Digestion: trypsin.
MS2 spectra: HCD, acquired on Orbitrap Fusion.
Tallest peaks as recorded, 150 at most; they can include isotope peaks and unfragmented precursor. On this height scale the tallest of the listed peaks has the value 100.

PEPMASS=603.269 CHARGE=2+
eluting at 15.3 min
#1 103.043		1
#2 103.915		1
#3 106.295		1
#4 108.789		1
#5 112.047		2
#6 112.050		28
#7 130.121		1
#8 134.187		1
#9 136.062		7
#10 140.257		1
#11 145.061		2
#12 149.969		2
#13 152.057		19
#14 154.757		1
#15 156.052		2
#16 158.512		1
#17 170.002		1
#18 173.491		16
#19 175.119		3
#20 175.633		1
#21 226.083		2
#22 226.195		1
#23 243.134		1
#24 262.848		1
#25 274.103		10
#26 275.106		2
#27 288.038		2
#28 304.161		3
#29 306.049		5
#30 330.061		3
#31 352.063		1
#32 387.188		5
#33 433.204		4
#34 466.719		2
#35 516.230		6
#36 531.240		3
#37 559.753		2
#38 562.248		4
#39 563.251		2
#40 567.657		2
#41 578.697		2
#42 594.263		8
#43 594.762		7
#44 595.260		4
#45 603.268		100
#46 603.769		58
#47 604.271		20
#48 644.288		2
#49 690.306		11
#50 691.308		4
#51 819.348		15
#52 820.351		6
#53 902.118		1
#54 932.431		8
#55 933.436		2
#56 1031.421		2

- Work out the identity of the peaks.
  y1+	175.119
y2+	304.161
y3+	433.204
y4+	562.248
y5+	690.306
y6+	819.348
y7+	932.431
y7++	466.719
y8++	531.240
y9++	559.753
b2+	145.061
b3+	274.103
b4+	387.188
b5+	516.230
b6+	644.288
b9+	1031.421
prec-H2O++	594.263
prec++	603.268
int EL	243.134
b3+ 13C	275.106
y4+ 13C	563.251
prec-H2O++ 13C	594.762
prec-H2O++ 13C2	595.260
prec++ 13C	603.769
prec++ 13C2	604.271
y5+ 13C	691.308
y6+ 13C	820.351
y7+ 13C	933.436

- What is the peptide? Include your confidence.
  SGELEQEEER (99%)

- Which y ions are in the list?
  y1, y2, y3, y4, y5, y6, y7, y8 and y9.

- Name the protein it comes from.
  Chromogranin-A (CHGA, P10645), residues 322 to 331.

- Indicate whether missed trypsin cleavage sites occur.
  It has none.

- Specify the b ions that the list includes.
  b2, b3, b4, b5, b6 and b9.